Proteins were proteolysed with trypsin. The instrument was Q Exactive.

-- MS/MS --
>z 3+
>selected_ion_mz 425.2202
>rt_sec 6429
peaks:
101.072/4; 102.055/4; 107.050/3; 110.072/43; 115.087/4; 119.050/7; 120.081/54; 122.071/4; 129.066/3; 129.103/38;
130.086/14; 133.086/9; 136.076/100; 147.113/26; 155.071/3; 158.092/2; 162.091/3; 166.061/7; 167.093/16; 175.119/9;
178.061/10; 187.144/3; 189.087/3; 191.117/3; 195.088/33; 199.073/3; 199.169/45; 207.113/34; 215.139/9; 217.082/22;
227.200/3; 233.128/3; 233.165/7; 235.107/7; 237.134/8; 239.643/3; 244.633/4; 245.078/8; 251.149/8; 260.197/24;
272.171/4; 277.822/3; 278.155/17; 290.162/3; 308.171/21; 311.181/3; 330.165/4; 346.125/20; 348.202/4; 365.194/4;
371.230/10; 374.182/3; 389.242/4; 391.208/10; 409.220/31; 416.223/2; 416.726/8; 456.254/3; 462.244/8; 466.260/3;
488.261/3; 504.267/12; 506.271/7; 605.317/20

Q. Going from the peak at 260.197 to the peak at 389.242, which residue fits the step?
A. The peaks are 129.045 apart, matching glutamate (E) with residue mass 129.043.

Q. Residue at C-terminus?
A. It is lysine (K).

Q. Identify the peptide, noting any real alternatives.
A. GHLTPYTDELK
Probability: 99%

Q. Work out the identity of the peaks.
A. 102.055 imm(E) | 110.072 imm(H) | 129.103 y1-H2O | 130.086 y1-NH3 | 136.076 imm(Y) | 147.113 y1 | 167.093 a2 | 187.144 int. LT-CO | 189.087 int. TD-CO | 195.088 b2 | 199.073 int. TD-H2O | 215.139 int. LT | 217.082 int. TD | 244.633 b5-H2O 2+ | 245.078 int. DE | 251.149 int. HL | 260.197 y2 | 290.162 b3-H2O | 308.171 b3 | 346.125 int. TDE | 371.230 y3-H2O | 389.242 y3 | 391.208 b4-H2O | 409.220 b4 | 488.261 b5-H2O | 504.267 y4 | 506.271 b5 | 605.317 y5

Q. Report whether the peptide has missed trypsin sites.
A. No missed cleavages.